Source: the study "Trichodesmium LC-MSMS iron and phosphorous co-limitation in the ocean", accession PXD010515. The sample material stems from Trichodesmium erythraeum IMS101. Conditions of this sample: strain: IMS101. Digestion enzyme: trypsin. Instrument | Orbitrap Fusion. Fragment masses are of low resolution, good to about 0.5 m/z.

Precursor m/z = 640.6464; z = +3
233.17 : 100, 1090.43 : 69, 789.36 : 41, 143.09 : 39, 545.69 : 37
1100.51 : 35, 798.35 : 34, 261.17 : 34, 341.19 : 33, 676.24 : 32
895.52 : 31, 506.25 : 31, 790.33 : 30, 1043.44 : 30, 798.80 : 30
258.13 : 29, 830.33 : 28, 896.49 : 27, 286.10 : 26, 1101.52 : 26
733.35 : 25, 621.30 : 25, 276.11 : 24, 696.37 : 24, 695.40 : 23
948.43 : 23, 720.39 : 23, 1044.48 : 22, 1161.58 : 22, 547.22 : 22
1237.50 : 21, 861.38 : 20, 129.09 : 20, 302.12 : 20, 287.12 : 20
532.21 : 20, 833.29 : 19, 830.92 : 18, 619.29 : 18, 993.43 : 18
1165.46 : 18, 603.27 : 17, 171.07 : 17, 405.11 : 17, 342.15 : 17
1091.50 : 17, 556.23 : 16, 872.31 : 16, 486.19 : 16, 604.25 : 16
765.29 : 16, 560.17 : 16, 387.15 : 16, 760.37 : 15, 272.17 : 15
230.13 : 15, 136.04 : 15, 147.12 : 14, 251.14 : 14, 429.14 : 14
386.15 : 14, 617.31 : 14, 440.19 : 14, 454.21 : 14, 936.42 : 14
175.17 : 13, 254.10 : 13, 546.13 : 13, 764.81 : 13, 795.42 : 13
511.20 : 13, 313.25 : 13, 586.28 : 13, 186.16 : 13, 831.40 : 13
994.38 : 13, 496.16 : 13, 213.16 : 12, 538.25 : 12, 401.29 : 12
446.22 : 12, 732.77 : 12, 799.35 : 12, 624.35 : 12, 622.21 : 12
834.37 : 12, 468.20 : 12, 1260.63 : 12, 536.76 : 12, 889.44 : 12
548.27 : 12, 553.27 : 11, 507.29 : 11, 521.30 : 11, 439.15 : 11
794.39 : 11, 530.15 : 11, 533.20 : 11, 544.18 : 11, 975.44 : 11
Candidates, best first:
1. IFMGSM[Oxidation]HGPLLVDTEEK - 75%
2. IFM[Oxidation]GSMHGPLLVDTEEK - 20%
The peaks do not settle the modification site.
Source protein: Dihydroorotase, multifunctional complex type (Tery_2177, Q113B6)
Residues: 150-166
Taxon: Trichodesmium erythraeum
Assignments under the best match: {"233.17": "a2", "1100.51": "y10", "261.17": "b2", "506.25": "y4", "1043.44": "y9", "258.13": "y2-H2O", "830.33": "y15++", "1101.52": "y10 iso1", "621.30": "y5", "276.11": "y2", "720.39": "y6", "1044.48": "y9 iso1", "129.09": "y1-H2O", "833.29": "y7", "619.29": "y11++", "603.27": "y5-H2O or y16+++", "405.11": "y3", "387.15": "y3-H2O", "147.12": "y1", "764.81": "y14++", "622.21": "y5 iso1", "834.37": "y7 iso1", "507.29": "y4 iso1", "439.15": "b8++", "544.18": "b10++"}